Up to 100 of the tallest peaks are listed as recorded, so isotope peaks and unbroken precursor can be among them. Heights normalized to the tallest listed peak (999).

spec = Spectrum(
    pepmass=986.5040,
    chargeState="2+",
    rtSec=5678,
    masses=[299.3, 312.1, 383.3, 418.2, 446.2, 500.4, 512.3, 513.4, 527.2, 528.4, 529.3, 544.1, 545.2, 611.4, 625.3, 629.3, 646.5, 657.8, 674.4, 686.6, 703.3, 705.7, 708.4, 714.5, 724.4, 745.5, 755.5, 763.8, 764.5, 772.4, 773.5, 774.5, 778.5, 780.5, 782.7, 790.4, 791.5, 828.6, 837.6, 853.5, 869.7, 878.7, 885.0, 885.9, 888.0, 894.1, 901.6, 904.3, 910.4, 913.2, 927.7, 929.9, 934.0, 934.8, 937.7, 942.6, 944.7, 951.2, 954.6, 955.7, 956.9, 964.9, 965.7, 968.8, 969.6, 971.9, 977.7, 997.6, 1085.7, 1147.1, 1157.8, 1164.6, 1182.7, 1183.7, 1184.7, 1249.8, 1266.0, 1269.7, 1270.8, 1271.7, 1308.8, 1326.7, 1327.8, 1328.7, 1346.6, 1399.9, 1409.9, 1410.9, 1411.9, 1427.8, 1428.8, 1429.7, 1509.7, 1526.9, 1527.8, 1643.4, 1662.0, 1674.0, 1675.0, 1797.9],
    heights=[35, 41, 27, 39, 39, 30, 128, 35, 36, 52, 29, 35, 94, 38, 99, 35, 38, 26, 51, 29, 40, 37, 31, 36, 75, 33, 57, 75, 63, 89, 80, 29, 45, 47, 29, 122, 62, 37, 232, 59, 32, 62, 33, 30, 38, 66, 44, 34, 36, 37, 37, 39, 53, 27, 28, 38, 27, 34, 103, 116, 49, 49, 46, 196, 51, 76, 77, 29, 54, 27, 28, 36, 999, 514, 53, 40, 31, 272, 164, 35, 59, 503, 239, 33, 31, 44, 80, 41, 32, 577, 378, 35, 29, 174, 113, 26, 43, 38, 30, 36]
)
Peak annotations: 312.1 (y2), 383.3 (y3), 512.3 (y4), 625.3 (y5), 724.4 (y6), 853.5 (y7), 954.6 (y8), 1085.7 (y9), 1182.7 (y10), 1269.7 (y11), 1326.7 (y12), 1427.8 (y13), 714.5 (y13^2), 1526.9 (y14), 1674.0 (y15), 837.6 (y15^2), 894.1 (y16^2), 299.3 (b3), 446.2 (b4), 545.2 (b5), 646.5 (b6), 790.4 (b8), 1797.9 (b17), 1164.6 (y10-H2O), 1308.8 (y12-H2O), 528.4 (b5-NH3), 772.4 (b8-H2O), 418.2 (a4), 513.4 (y4 M+1), 791.5 (b8 M+1), 1183.7 (y10 M+1), 1270.8 (y11 M+1), 1327.8 (y12 M+1), 1428.8 (y13 M+1), 1527.8 (y14 M+1), 1675.0 (y15 M+1)
Assignment: ANIFVTGSPMTEVIEAHR, 99%
Mods: none
Elemental formula: C86H138N24O27S
Theoretical neutral mass: 1970.9884 Da
Mass error: +2.6 ppm
Intensity explained: 67%
Bonds covered: 16 of 17
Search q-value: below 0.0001
Source protein: Capsular polysaccharide synthesis enzyme CapG (capG, A0A0H3K5M7)
Residues: 163-180
Taxon: Staphylococcus aureus
Precursor neutral mass: 1970.993 Da

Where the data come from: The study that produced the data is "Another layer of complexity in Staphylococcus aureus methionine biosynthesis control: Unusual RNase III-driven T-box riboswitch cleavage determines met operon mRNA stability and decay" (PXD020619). The sample derives from Staphylococcus aureus subsp. aureus str. Newman. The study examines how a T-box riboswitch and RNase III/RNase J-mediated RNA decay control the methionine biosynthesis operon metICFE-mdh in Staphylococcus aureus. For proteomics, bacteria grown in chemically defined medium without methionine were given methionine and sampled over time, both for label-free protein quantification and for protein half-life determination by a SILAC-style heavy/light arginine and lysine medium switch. Experimental condition: strain: Newman; material: cells; medium: chemically defined medium without methionine; treatment: methionine addition after methionine deprivation; dose: 10 mM methionine; time: 240 min after methionine addition; method: Orbitrap Elite, label-free. Digestion was done with trypsin. MS2 fragmentation method: CID. Fragment m/z values are accurate only to about 0.5.